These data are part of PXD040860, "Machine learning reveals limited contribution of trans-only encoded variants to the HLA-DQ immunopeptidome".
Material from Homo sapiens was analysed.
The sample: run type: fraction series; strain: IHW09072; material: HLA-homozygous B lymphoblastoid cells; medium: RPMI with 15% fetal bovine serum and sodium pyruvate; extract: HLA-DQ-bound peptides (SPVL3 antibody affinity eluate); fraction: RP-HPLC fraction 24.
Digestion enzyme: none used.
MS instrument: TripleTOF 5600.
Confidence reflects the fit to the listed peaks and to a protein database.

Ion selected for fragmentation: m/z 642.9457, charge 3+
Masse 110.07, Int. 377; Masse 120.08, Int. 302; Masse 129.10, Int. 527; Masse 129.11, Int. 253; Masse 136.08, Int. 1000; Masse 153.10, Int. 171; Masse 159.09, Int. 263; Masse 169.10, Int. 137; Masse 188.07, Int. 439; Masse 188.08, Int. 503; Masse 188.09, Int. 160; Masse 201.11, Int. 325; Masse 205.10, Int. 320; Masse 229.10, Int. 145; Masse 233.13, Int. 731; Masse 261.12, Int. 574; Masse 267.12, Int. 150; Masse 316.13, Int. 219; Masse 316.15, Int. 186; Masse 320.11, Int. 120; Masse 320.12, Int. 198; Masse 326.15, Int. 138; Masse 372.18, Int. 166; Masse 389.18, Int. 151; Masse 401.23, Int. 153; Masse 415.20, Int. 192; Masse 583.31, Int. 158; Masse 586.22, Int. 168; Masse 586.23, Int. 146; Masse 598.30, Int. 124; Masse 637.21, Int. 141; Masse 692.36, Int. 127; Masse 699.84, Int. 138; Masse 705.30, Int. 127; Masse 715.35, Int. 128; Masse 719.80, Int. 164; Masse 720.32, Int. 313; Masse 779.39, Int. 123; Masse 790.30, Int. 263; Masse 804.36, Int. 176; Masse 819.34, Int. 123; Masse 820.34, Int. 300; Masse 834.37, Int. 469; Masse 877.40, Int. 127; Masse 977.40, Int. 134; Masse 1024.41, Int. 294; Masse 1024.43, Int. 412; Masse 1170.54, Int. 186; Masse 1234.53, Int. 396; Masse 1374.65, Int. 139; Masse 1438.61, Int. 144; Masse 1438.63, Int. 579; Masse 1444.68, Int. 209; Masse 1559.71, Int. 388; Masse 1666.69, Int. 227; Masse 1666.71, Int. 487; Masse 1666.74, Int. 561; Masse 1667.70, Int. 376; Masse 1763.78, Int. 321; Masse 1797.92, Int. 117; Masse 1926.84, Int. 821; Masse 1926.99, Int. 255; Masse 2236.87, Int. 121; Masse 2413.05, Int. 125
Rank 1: YPPMPAM[Oxidation]VPHHGFEDW
How sure: 95%
PTMs: oxidation on M7
Precursor error: -4.0 ppm
Species: Homo sapiens
Order taken from the database: P3-M4, P5-M7, P9-H10, H11-E14
Marked peaks: 136.08 is Imm-Y; 1926.84 is precursor; 233.13 is a2; 1438.63 is y12; 261.12 is b2; 1666.71 is y14; 1024.43 is y8; 110.07 is Imm-H; 1667.70 is y14 iso1; 1763.78 is y15; 205.10 is y1; 120.08 is Imm-F; 790.30 is y6; 159.09 is Imm-W; 316.13 is int PAM[Oxidation]; 320.12 is y2; 415.20 is int PAM[Oxidation]V; 804.36 is b7; 372.18 is int PHH; 719.80 is y12^2; 326.15 is int PPM; 705.30 is int PHHGFE